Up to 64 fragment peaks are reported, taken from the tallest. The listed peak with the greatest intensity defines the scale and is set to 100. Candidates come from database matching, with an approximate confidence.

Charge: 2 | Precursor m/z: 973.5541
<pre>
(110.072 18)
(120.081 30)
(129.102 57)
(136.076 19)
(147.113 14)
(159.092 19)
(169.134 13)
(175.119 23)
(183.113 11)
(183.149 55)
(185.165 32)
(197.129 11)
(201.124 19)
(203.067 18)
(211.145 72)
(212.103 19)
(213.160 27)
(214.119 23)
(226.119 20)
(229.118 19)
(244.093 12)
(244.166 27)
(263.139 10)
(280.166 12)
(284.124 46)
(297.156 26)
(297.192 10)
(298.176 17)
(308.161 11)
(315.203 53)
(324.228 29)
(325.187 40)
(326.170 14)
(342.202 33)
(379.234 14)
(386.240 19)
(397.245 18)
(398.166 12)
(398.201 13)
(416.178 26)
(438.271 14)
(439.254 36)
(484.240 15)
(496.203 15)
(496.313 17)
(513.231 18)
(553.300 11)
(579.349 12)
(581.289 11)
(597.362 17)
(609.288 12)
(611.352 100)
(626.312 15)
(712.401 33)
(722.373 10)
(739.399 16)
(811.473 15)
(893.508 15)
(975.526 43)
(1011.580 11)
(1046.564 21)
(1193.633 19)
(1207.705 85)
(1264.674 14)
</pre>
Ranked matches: {"DSVNPLLPVTVVTPQAPAK": 0.99}
Chemical formula: C88H148N22O27
Precursor error: +2.7 ppm
Bond coverage: 12 of 18
Precursor neutral mass: 1945.094 Da
Order not shown by the fragments: D1-S2, V3-N4, P8-V9, T10-V11, P14-Q15, P17-A18
Ion assignments: 611.352 -> y6; 1207.705 -> y12; 129.102 -> y1-H2O; 315.203 -> y3; 284.124 -> b3-H2O; 325.187 -> int NPL; 712.401 -> y7; 324.228 -> int PLL; 297.156 -> int PQA; 416.178 -> b4; 201.124 -> y2-NH3; 386.240 -> y4; 513.231 -> b5; 397.245 -> int PVTV; 203.067 -> b2; 496.313 -> int PVTVV; 298.176 -> y3-NH3; 597.362 -> int PVTVVT; 739.399 -> b7; 626.312 -> b6; 811.473 -> y8; 496.203 -> b5-NH3; 893.508 -> y9-NH3; 438.271 -> int NPLL; 147.113 -> y1; 398.201 -> int SVNP; 609.288 -> b6-NH3; 398.166 -> b4-H2O; 1011.580 -> y10; 722.373 -> b7-NH3; 297.192 -> y3-H2O

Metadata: In terms of species, the sample is from Macrostomum lignano. Sample conditions: strain: DV1. The proteins were cleaved with trypsin. The peptide ions were fragmented by HCD; the mass spectrometer was Q Exactive.